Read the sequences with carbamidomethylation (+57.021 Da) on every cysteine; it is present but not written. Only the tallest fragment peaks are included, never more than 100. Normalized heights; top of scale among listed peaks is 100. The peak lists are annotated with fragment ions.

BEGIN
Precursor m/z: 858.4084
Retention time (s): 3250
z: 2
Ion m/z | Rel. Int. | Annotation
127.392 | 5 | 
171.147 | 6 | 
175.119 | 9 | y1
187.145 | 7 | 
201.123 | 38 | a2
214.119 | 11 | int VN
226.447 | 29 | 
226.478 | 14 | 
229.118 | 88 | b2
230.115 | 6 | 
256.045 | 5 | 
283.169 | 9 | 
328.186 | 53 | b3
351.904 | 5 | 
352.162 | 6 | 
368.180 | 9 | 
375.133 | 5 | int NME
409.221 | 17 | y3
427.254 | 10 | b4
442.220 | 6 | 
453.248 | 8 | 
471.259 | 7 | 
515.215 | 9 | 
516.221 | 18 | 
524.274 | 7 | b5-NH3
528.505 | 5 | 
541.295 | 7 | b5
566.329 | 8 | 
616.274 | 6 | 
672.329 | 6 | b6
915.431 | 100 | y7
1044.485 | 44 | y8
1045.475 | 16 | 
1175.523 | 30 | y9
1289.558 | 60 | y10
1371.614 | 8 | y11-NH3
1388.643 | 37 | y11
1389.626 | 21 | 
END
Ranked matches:
#1 DLVVNMEPFFDAYR 0.99
Elemental formula: C79H114N18O23S; Monoisotopic mass: 1714.8025 Da; Bond coverage: 8 of 13; Order taken from the database: D1-L2, P8-D11, A12-Y13

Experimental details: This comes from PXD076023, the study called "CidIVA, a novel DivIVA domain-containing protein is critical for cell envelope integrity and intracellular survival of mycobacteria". The sample: organism: Mycobacterium smegmatis; material: cell lysate immunoprecipitate; treatment: anti-FLAG pull-down; time: 12 h growth. The digesting enzyme was trypsin. The spectra come from orbitrap, and fragmentation was by HCD.